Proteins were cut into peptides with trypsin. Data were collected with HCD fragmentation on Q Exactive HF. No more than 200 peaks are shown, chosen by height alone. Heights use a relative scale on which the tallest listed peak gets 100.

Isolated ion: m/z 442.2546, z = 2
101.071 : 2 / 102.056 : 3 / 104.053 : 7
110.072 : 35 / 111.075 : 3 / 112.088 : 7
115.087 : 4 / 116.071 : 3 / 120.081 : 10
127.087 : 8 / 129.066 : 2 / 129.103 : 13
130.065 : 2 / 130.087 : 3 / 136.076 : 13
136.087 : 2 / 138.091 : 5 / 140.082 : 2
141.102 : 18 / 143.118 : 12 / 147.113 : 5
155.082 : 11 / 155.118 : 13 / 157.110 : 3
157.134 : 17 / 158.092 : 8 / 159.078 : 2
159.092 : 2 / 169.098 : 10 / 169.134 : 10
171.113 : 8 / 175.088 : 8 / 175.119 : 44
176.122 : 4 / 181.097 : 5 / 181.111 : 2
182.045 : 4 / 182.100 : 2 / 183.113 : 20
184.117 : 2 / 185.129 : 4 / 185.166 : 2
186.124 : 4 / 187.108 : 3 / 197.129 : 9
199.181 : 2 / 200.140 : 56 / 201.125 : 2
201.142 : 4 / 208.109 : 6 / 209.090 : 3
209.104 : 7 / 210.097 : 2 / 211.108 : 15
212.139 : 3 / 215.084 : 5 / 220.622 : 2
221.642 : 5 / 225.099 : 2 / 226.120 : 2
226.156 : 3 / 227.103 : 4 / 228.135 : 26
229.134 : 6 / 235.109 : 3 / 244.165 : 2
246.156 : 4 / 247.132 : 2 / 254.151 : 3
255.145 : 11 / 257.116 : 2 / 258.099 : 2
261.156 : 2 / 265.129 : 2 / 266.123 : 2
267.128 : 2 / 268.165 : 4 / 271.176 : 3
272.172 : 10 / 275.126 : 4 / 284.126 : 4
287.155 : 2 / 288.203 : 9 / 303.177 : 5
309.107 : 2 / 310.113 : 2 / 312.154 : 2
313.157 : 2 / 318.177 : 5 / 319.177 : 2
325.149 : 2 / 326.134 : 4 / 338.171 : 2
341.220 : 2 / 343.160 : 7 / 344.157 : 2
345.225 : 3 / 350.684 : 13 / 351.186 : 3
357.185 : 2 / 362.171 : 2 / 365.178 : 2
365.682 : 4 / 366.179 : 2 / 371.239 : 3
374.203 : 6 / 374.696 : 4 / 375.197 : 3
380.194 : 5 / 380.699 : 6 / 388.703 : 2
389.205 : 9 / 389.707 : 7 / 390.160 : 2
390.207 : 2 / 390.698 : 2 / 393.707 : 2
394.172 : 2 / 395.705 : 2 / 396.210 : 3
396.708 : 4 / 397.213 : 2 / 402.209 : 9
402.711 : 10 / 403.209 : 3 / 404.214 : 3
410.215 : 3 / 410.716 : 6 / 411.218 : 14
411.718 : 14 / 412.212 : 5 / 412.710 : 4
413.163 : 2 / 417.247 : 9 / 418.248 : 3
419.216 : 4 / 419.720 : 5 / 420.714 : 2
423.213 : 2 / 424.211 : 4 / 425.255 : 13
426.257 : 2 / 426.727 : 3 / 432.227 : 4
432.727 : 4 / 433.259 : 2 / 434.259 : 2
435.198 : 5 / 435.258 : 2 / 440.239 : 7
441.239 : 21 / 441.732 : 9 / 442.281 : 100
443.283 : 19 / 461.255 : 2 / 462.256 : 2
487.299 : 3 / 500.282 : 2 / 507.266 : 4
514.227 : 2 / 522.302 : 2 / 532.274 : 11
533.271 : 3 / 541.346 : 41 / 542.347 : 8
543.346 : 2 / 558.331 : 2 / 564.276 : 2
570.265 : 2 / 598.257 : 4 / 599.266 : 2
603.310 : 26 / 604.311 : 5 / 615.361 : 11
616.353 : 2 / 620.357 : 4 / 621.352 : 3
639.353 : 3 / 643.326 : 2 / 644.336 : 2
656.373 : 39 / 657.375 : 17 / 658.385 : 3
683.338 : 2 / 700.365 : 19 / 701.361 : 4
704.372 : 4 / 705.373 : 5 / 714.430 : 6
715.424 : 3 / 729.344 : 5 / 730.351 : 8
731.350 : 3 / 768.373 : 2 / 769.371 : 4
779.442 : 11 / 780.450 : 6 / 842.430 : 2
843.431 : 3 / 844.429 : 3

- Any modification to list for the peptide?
  No, nothing to report.

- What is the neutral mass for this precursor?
  It comes to 882.495 Da, via (m/z − 1.00728) × 2.

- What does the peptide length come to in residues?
  Its length is 8 residues.

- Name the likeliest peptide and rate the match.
  NLDVPVAR [0.98]

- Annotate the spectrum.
  112.088 = immonium R-NH3; 157.110 = y1-H2O; 158.092 = y1-NH3; 175.119 = y1; 176.122 = y1 isotope; 200.140 = a2; 201.142 = a2 isotope; 211.108 = b2-NH3; 221.642 = y4 2+; 228.135 = b2; 246.156 = y2; 268.165 = int(PVA); 271.176 = y5 2+; 312.154 = int(DVP); 325.149 = b3-H2O; 326.134 = b3-NH3; 343.160 = b3; 345.225 = y3; 425.255 = y4-NH3; 426.257 = y4-NH3 isotope; 541.346 = y5; 542.347 = y5 isotope; 543.346 = y5 2nd isotope; 656.373 = y6; 657.375 = y6 isotope

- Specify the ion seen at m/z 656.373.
  The ion observed at m/z 656.373 is y6. It represents the last 6 residues (DVPVAR), charge 1+.

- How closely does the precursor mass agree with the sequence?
  The calculated m/z comes out at 442.2534, for an error of +2.6 ppm.

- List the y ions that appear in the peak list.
  y1, y2, y3, y4, y5 and y6.